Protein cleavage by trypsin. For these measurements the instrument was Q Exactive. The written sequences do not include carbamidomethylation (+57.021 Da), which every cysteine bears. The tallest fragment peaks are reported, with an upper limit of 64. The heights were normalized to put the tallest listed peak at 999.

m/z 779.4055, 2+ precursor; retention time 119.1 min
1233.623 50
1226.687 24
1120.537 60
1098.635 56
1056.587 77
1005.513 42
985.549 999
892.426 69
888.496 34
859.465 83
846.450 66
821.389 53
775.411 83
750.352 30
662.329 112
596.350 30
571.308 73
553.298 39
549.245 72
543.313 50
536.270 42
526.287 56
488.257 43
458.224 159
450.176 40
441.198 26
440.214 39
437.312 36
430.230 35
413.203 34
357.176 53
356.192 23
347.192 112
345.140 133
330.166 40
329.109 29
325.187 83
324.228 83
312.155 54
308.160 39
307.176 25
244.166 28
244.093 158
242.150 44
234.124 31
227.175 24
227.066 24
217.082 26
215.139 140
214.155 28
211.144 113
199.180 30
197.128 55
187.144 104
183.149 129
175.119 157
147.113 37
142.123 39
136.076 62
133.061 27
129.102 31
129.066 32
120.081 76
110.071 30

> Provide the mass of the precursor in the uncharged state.
Applying (m/z − 1.00728) × 2 yields 1556.796 Da.

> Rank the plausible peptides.
NPILDLAAFDQQGR - 99%

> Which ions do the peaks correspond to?
immonium F (120.081), y1 (175.119), b3-H2O (307.176), b3-NH3 (308.160), b3 (325.187), y4 (488.257), b5-NH3 (536.270), b5 (553.298), y6 (750.352), y7 (821.389), y8 (892.426), y9 (1005.513), y10 (1120.537), y11 (1233.623)

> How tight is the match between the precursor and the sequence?
Calculated m/z: 779.4046; error: +1.1 ppm.